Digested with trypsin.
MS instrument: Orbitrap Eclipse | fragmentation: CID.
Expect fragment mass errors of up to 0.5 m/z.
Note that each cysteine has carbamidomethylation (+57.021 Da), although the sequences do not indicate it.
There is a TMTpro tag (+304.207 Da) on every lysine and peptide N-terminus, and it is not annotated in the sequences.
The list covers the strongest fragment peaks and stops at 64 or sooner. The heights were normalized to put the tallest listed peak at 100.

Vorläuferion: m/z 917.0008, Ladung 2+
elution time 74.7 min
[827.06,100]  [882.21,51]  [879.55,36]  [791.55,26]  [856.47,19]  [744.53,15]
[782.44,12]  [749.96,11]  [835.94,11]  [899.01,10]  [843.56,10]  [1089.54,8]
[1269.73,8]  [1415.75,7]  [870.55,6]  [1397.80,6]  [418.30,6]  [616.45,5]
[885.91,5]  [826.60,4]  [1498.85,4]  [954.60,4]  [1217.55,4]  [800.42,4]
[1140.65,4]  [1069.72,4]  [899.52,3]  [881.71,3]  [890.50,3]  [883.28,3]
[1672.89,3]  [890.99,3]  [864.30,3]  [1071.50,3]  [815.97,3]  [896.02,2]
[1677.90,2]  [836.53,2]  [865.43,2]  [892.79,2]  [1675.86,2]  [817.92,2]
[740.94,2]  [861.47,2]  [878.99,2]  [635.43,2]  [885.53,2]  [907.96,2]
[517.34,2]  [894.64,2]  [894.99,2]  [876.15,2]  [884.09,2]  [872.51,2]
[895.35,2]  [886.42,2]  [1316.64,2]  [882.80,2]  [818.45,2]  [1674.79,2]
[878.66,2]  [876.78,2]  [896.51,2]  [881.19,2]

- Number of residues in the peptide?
  15 residues.

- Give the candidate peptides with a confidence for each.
  IVVQPLDAEQTTASG - 99%

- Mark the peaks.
  418.30: b1 | 517.34: b2 | 616.45: b3 | 744.53: b4 | 861.47: y9-18 | 879.55: y9 | 954.60: b6 | 1069.72: b7 | 1071.50: y11-18 | 1089.54: y11 | 1140.65: b8 | 1217.55: y12 | 1269.73: b9 | 1397.80: b10 | 1415.75: y14 | 1498.85: b11

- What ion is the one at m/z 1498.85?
  You are looking at b11 at m/z 1498.85, which corresponds to the first 11 residues (IVVQPLDAEQT), charge 1+.

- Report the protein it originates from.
  Co-chaperonin GroES (groES, A0A291QE72), residues 17 to 31.

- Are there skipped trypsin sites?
  Count: 0.